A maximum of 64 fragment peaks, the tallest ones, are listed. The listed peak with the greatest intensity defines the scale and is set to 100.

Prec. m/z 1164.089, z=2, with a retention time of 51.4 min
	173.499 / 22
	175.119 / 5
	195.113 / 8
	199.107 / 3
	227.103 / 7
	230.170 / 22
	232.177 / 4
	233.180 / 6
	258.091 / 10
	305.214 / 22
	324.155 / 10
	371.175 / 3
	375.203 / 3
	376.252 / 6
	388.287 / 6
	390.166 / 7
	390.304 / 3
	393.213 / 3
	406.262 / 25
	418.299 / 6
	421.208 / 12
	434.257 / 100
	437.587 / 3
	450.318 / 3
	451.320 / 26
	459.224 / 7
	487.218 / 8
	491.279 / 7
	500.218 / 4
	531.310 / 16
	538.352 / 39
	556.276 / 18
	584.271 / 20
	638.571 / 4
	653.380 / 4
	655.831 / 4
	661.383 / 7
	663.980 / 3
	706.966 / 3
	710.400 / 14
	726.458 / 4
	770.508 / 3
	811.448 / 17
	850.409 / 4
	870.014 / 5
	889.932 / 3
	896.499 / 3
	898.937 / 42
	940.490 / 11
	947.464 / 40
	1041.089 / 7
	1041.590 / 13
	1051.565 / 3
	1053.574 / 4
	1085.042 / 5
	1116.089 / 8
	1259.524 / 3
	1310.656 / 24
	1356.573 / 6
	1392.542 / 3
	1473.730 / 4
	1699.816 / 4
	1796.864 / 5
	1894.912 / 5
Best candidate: [+304.2071]-EPPPEYPC[+57.0215]IETGDSK[+304.2071] 0.99
Molecular formula: C90[13C]14H161N19[15N]4O34S
Share of listed intensity explained: 71%
Bonds covered: 12 of 14
From protein: Protein N-terminal glutamine amidohydrolase (Ntaq1, Q5BJV9)
Protein positions: 160-174
Measured neutral mass: 2326.163 Da
Residues whose order the peaks leave open: P4-E5, P7-C8
Fragment annotation: internal-PP = 195.11; internal-PE-CO = 199.11; internal-PE = 227.10; internal-PC[+57.0215] = 258.09; intact tag = 305.21; internal-PPE = 324.16; internal-PC[+57.0215]I = 371.18; internal-PEY = 390.17; a1 = 406.26; internal-PPPE = 421.21; b1 = 434.26; y1 = 451.32; internal-PPEY = 487.22; internal-PC[+57.0215]IE = 500.22; b2 = 531.31; y2 = 538.35; internal-PPPEY = 584.27; y3 = 653.38; y9++ = 655.83; y4 = 710.40; y5 = 811.45; y12++ = 850.41; y13-H2O++ = 889.93; y13++ = 898.94; y6 = 940.49; y14++ = 947.46; y7 = 1053.57; y9 = 1310.66; y10 = 1473.73; y12 = 1699.82; y13 = 1796.86

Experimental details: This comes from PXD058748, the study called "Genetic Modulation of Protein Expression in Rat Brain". Species: Rattus norvegicus. Sample details: material: whole brain. Proteolytic enzyme: trypsin. The peptide ions were fragmented by HCD; the mass spectrometer was Orbitrap Fusion.